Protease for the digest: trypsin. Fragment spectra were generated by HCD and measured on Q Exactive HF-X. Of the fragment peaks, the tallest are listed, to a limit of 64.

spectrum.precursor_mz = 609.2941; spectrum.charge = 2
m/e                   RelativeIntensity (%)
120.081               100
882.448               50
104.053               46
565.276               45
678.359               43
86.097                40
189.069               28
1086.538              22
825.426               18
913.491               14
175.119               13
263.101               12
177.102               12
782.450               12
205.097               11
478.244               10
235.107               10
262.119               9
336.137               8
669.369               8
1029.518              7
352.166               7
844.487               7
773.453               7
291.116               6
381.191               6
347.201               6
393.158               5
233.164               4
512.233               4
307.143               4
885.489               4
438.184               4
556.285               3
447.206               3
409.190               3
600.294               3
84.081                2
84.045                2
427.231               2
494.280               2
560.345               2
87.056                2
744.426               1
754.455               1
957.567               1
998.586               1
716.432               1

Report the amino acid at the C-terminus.
Arginine (R)

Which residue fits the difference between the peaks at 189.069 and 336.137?
The difference is 147.068, which corresponds to phenylalanine (F), residue mass 147.068.

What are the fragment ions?
120.08 → imm(F)
882.45 → y8
104.05 → imm(M)
565.28 → y5
678.36 → y6
86.10 → imm(L/I)
189.07 → b2
1086.54 → y10
825.43 → y7
175.12 → y1
177.10 → int GF-CO
205.10 → int GF
478.24 → y4
262.12 → int GFG
336.14 → b3
1029.52 → y9
352.17 → int FGF
347.20 → y3
393.16 → b4
600.29 → precursor-H2O 2+

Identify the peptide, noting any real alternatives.
MGFGFLSMTAR
Est. probability: 0.99

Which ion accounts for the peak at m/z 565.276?
Ion: y5. m/z: 565.276. Corresponds to the last 5 residues (SMTAR), charge 1+.